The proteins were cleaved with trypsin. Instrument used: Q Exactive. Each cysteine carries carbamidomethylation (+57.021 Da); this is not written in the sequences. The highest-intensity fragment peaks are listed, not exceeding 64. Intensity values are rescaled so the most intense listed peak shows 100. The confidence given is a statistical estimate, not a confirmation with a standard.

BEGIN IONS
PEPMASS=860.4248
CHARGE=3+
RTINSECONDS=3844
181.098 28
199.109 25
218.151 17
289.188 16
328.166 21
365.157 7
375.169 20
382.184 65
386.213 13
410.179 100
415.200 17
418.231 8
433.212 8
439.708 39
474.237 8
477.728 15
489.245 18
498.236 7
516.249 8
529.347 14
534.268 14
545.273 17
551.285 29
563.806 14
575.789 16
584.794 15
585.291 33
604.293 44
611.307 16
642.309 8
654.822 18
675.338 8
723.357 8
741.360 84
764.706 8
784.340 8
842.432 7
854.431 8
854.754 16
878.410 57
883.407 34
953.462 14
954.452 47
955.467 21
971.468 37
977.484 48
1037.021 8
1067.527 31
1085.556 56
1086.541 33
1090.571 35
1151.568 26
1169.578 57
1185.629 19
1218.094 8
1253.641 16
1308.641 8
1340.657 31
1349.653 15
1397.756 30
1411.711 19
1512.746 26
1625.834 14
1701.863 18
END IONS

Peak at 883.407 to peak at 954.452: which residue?
The observed gap, 71.045, agrees with the residue mass of alanine (A), 71.037.

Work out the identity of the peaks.
y(2)	218.151
y(3)	289.188
int(PYN)	375.169
a(4)	382.184
b(4)	410.179
y(4)	418.231
y(8)^2	439.708
int(PYNV)	474.237
b(9)^2	477.728
y(9)^2	489.245
b(10)^2	534.268
int(PYNVA)	545.273
b(11)-H2O^2	575.789
b(11)^2	584.794
y(6)	604.293
b(12)-H2O^2	611.307
b(13)-H2O^2	654.822
y(7)	741.360
b(7)	784.340
b(16)-H2O^2	842.432
parent-H2O^3	854.431
parent-NH3^3	854.754
y(8)	878.410
b(8)	883.407
b(9)	954.452
y(9)	977.484
y(19)^2	1037.021
b(10)	1067.527
y(20)^2	1085.556
y(10)	1090.571
b(11)-NH3	1151.568
y(22)^2	1218.094
y(11)	1253.641
b(13)-H2O	1308.641
y(12)	1340.657
y(13)	1411.711
y(14)	1512.746
y(15)	1625.834
b(16)	1701.863

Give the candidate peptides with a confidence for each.
SGQHPYNVALTASYIVHHGEEAAK, 99%

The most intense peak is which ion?
The ion b(4) accounts for m/z 410.179: the first 4 residues (SGQH), charge 1+.

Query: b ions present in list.
b4, b7, b8, b9, b10, b11 and b16.